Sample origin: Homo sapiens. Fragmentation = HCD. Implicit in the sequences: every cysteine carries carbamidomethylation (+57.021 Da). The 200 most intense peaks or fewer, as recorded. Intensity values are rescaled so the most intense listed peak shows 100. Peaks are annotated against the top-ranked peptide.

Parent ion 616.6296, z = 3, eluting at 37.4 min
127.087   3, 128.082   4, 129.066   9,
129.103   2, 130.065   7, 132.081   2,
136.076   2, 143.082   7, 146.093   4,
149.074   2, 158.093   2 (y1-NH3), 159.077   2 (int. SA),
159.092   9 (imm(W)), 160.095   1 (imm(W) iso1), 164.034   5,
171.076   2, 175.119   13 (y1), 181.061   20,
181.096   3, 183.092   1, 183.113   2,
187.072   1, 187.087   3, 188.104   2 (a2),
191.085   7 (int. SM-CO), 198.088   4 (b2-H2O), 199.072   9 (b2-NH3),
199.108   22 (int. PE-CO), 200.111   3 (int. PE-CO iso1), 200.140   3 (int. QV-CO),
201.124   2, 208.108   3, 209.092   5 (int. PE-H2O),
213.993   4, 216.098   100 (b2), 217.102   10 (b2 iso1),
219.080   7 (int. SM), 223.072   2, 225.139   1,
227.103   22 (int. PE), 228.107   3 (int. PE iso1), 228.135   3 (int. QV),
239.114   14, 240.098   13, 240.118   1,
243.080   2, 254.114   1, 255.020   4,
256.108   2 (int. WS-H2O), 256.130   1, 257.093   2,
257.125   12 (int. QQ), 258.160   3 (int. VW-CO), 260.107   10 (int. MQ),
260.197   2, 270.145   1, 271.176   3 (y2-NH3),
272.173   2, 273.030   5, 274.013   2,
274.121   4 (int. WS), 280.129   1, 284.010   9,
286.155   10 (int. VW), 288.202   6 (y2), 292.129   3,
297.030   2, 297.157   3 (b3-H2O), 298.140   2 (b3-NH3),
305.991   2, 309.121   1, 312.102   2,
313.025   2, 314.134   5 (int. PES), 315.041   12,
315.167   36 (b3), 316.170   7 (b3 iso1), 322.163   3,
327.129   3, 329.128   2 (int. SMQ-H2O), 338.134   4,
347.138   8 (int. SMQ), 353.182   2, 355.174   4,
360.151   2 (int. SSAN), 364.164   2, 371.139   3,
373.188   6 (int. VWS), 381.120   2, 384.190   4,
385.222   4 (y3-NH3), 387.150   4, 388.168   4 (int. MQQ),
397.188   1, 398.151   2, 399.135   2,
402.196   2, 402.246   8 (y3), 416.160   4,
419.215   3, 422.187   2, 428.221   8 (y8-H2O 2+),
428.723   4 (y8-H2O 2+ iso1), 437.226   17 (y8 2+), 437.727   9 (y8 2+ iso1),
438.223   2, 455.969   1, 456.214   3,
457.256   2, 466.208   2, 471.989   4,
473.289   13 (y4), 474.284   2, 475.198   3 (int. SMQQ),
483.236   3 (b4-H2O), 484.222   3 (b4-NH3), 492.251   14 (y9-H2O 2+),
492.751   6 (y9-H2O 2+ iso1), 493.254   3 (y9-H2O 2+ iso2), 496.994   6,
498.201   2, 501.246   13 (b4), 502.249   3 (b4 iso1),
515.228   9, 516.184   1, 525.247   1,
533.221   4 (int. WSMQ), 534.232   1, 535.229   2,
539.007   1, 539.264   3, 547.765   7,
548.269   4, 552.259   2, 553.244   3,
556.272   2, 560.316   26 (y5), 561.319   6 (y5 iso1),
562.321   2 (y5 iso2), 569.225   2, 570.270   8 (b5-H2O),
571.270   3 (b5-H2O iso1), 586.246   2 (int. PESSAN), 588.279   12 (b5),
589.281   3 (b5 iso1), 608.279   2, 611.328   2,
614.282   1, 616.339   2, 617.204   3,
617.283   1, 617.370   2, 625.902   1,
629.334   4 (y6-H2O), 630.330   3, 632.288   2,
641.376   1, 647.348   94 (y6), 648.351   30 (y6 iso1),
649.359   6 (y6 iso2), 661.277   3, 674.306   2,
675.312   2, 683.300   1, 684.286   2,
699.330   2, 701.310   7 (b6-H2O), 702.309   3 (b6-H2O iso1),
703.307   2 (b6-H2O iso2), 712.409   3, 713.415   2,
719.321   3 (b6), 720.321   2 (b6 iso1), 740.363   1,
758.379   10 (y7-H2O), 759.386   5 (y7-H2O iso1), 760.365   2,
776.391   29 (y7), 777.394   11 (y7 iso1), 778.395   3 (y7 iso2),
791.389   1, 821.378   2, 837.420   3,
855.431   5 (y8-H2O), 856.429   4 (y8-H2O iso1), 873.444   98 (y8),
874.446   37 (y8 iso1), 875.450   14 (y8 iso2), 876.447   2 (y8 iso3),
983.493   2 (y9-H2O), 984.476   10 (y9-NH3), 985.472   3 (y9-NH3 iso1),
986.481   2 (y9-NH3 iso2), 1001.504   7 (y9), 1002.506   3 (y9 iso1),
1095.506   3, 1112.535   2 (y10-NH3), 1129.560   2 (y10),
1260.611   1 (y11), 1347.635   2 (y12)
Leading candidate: SQVWSMQQPESSANIR
Assignment confidence: confident, 99%
Mods: none
Calculated monoisotopic mass: 1846.8632 Da
Error: +2.0 ppm
Explained intensity: 74%
Bonds covered: 14 of 15
Species: Homo sapiens
Residues the ladder does not order: S1-Q2